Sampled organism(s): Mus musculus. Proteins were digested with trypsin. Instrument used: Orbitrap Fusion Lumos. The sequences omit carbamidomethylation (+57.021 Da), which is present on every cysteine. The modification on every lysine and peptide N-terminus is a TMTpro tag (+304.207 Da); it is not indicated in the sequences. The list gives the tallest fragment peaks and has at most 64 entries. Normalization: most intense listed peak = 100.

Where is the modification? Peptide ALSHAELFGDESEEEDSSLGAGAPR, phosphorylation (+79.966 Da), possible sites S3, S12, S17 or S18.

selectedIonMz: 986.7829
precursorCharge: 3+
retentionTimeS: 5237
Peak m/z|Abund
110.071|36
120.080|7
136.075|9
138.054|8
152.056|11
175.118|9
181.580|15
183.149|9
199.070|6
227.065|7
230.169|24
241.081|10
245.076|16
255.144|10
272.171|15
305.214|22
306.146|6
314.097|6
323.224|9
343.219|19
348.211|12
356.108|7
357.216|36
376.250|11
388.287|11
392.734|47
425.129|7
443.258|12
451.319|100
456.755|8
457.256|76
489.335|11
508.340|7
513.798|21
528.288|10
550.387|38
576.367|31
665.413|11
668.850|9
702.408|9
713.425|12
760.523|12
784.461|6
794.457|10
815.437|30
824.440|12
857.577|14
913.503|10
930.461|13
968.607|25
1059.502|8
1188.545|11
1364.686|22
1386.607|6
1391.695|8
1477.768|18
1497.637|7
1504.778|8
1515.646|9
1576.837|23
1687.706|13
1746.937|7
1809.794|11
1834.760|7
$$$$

Site assignment: S12 (ALSHAELFGDES[+79.9663]EEEDSSLGAGAPR). On the basis of y9 at 815.437, y10 at 930.461 and y12 at 1188.545, the site that fits is S12, not S17. Checked against y9 at 815.437, y10 at 930.461 and y12 at 1188.545: S12 fits, no fit for S18. S12 fits b4²⁺ at 357.216, b5²⁺ at 392.734 and b6²⁺ at 457.256; the alternative, S3, fails to.

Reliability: 0.99
Assigned peaks: 175.12: y1, 272.17: y2, 528.29: y6, 815.44: y9, 930.46: y10, 1059.50: y11, 1188.55: y12, 376.25: b1, 489.34: b2, 576.37: b3, 713.43: b4, 357.22: b4²⁺, 784.46: b5, 392.73: b5²⁺, 913.50: b6, 457.26: b6²⁺, 513.80: b7²⁺, 255.14: y2-NH3, 1386.61: y14-H3PO4, 1515.65: y15-H3PO4, 1687.71: y17-H3PO4, 1834.76: y18-H3PO4, 348.21: b4-H2O²⁺, 227.07: int(DE-H2O), 245.08: int(DE), 110.07: immonium H, 120.08: immonium F, 305.21: whole tag